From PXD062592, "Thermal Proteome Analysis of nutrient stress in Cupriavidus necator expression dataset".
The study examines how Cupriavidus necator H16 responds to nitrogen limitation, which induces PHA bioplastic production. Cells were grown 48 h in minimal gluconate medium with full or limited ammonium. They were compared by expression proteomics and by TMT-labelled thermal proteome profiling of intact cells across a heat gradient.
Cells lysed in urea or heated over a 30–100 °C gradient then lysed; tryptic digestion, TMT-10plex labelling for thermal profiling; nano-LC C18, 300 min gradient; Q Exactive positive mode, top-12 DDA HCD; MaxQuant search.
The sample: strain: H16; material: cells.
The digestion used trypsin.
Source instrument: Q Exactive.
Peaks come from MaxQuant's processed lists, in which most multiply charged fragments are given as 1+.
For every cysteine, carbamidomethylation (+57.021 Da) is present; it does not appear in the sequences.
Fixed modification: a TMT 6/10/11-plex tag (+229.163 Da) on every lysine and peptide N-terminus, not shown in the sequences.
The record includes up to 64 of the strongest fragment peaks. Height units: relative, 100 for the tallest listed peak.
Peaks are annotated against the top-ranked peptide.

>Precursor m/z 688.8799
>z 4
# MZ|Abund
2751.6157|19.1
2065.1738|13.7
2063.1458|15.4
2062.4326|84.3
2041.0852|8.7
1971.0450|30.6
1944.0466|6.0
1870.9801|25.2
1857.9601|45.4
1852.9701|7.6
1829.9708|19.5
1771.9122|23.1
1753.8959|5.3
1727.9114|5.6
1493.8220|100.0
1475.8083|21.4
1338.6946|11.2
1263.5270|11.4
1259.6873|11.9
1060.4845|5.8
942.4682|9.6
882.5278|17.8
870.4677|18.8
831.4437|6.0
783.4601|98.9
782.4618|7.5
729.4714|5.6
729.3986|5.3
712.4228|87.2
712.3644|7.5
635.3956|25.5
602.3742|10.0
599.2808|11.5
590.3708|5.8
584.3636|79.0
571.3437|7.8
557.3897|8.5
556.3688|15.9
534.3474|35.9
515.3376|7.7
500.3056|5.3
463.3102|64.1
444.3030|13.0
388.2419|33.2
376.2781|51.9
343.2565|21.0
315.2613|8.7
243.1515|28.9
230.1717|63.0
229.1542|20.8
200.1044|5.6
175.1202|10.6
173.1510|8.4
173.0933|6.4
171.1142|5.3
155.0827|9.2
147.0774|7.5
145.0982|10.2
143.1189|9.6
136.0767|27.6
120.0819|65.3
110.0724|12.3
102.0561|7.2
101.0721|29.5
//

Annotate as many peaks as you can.
376.2781 (y1 +K), 463.3102 (y2 +S), 534.3474 (y3 +A), 635.3956 (y4 +T), 782.4618 (y5 +F), 1493.8220 (y11), 1771.9122 (y13 +YD), 1870.9801 (y14 +V), 2041.0852 (y16 +AV), 388.2419 (b2 +GT), 584.3636 (b4 +PV), 712.4228 (b5 +Q), 783.4601 (b6 +A), 882.5278 (b7 +V), 1259.6873 (b10 +VYD), 1857.9601 (b15), 1971.0450 (b16 +L), 1475.8083 (y11-H2O), 1753.8959 (y13-H2O), 1852.9701 (y14-H2O), 556.3688 (a4), 1829.9708 (a15), 143.1189 (int(AV-CO)), 145.0982 (int(TA-CO)), 155.0827 (int(TA-H2O)), 171.1142 (int(AV)), 173.0933 (int(TA)), 200.1044 (int(QA)), 599.2808 (int(PTRDE)), 712.3644 (int(PTRDEL)), 101.0721 (immonium Q), 102.0561 (immonium E), 120.0819 (immonium F), 136.0767 (immonium Y), 230.1717 (cleaved tag)

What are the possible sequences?
- GTPVQAVVYDPTRDELFTASK (very strong, 99%)

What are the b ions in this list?
b2, b4, b5, b6, b7, b10, b15 and b16.

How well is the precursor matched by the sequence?
The calculated m/z equals 688.8785; accordingly, the error equals +2.0 ppm.